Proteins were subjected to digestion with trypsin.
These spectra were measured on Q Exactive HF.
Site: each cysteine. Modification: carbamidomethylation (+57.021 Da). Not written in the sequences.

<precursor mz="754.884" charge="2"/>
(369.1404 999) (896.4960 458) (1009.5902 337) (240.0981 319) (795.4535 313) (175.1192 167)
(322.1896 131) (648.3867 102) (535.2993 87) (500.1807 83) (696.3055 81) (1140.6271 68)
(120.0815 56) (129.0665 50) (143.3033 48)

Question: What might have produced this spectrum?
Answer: [-17.0265]-QQEMLTFLNVFR (near certain, 99%)

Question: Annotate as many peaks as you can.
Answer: 120.0815 imm(F), 175.1192 y1, 240.0981 b2, 322.1896 y2, 369.1404 b3, 500.1807 b4, 535.2993 y4, 648.3867 y5, 696.3055 b6-H2O, 795.4535 y6, 896.4960 y7, 1009.5902 y8, 1140.6271 y9